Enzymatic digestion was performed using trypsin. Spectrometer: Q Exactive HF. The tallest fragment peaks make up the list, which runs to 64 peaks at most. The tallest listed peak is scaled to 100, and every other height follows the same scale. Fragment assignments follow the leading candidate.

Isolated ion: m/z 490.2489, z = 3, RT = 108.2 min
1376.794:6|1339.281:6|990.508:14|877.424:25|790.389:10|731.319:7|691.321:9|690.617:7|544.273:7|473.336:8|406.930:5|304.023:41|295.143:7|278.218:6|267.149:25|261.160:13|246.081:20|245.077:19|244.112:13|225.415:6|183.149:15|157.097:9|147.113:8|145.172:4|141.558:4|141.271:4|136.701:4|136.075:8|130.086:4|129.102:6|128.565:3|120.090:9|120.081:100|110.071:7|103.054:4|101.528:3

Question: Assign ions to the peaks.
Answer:
- 147.113: y1 +K
- 691.321: y5
- 790.389: y6 +V
- 877.424: y7 +S
- 990.508: y8 +L
- 295.143: b2 +FF
- 129.102: y1-18
- 130.086: y1-17
- 544.273: y4-18
- 267.149: a2
- 110.071: immonium H
- 120.081: immonium F

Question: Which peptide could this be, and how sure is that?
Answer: FFSPLSVEHFMK
Match probability: 99%
Close rivals: none found

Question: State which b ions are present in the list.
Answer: b2.

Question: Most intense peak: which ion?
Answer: Assignment for m/z 120.081: immonium F, i.e. the immonium ion of phenylalanine.